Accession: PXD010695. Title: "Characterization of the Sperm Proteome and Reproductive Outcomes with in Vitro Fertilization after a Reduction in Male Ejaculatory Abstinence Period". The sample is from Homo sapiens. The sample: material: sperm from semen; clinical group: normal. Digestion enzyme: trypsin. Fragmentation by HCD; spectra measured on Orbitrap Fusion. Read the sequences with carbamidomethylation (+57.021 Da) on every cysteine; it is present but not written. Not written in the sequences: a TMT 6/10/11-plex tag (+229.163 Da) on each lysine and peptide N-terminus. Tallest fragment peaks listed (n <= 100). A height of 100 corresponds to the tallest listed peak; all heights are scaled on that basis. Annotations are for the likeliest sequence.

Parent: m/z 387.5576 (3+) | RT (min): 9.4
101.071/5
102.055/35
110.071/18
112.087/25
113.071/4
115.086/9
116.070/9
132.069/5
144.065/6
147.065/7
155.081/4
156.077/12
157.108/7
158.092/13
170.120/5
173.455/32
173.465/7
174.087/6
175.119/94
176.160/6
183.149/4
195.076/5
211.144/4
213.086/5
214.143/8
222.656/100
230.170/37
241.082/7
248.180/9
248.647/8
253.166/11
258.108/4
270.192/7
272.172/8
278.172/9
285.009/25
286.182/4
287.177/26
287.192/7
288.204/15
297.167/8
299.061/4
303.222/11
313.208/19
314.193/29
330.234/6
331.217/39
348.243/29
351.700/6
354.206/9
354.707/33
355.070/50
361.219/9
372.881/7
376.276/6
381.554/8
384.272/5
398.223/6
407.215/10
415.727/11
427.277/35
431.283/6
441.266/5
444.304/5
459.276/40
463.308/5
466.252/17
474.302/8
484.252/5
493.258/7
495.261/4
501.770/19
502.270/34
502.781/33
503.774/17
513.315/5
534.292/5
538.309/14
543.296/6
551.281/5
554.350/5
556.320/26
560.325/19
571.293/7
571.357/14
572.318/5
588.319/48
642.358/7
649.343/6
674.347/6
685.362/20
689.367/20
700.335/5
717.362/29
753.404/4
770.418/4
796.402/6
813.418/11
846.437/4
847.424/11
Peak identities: 175.119 is y1; 444.304 is y3; 222.656 is y3++; 287.177 is y4++; 351.700 is y5++; 415.727 is y6++; 331.217 is b1; 459.276 is b2; 588.319 is b3; 717.362 is b4; 157.108 is y1-H2O; 158.092 is y1-NH3; 313.208 is y2-H2O; 314.193 is y2-NH3; 427.277 is y3-NH3; 214.143 is y3-NH3++; 556.320 is y4-NH3; 278.172 is y4-H2O++; 685.362 is y5-NH3; 407.215 is y6-NH3++; 441.266 is b2-H2O; 571.293 is b3-NH3; 700.335 is b4-NH3; 813.418 is b5-NH3; 303.222 is a1; 431.283 is a2; 560.325 is a3; 689.367 is a4; 381.554 is parent-H2O+++; 258.108 is int. QE; 270.192 is int. LR; 101.071 is immonium Q; 102.055 is immonium E; 112.087 is immonium R-NH3; 230.170 is whole tag
Interpretation: TQEELRR - 98%
Modifications: only the fixed ones | Chemical formula: C45[13C]4H86N15[15N]O16 | Calculated monoisotopic mass: 1159.6512 Da | Precursor error: -0.2 ppm | Share of listed intensity explained: 54% | Source protein: Desmoplakin (DSP, P15924) | Taxon: Homo sapiens | Precursor neutral mass: 1159.651 Da | Order taken from the database: L5-R6